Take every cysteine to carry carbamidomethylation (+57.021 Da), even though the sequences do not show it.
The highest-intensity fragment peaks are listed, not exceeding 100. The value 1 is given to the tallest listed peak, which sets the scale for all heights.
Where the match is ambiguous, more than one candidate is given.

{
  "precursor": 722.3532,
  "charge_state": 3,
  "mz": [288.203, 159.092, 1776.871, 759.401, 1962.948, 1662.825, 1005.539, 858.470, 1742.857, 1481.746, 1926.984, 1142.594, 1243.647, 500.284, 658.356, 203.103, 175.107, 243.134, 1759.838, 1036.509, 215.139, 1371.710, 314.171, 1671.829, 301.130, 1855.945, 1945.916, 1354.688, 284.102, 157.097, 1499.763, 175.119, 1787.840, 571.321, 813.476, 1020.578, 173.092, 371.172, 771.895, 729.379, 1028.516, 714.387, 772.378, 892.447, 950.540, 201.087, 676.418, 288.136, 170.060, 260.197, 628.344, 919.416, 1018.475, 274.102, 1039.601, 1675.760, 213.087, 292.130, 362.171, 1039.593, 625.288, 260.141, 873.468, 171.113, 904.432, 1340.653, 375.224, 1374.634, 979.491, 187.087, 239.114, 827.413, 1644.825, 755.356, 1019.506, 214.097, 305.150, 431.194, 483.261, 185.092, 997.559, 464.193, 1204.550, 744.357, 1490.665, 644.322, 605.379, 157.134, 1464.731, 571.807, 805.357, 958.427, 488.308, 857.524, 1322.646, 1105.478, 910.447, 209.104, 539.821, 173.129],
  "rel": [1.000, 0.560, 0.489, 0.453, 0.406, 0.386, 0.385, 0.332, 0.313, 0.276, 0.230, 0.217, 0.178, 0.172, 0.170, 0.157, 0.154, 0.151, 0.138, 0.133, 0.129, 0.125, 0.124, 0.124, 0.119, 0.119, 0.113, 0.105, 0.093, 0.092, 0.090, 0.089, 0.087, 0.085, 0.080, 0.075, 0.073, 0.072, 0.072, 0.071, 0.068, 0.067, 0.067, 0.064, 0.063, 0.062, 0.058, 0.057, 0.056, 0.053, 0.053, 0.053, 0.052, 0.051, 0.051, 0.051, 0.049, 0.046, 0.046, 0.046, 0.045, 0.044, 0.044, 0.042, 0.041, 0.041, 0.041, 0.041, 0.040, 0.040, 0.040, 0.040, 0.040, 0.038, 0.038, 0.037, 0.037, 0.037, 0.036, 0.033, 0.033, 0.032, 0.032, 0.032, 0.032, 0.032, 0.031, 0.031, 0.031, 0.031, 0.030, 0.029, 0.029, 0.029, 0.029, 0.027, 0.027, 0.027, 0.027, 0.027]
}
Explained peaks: immonium W at 159.092; a2 at 175.107; y1 at 175.119; b2-H2O at 185.092; b2 at 203.103; int PD at 213.087; int TH at 239.114; int TW-CO at 260.141; int TW at 288.136; y2 at 288.203; int YQ at 292.130; int WN at 301.130; b3-H2O at 371.172; int WNY at 464.193; y4-NH3 at 483.261; y4 at 500.284; y5 at 571.321; y10²⁺ at 571.807; y6 at 658.356; y7 at 759.401; y8 at 858.470; y9 at 1005.539; y10 at 1142.594; y11 at 1243.647; y12-NH3 at 1354.688; y12 at 1371.710; y13-H2O at 1481.746; b12-NH3 at 1490.665; y13 at 1499.763; y14-H2O at 1644.825; y14 at 1662.825; y15-NH3 at 1759.838; y15 at 1776.871; y16-NH3 at 1945.916; y16 at 1962.948
Matches: {"TTWNYQQTHFVTSAPDIR": "very high"}
Share of listed intensity explained: 62%
Bonds covered: 15 of 17
Precursor neutral mass: 2164.038 Da

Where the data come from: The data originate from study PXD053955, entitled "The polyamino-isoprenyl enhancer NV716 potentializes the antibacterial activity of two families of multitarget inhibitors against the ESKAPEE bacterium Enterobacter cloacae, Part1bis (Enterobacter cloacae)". The biological source of the sample is Enterobacter cloacae. Sample conditions: strain: ATCC 23355; material: cell lysate; extract: streptavidin enrichment of click-labelled proteins. The proteins were cleaved with trypsin. Source instrument: Q Exactive Plus. Multiply charged fragments may be listed at their singly charged m/z, since the data were charge-deconvoluted.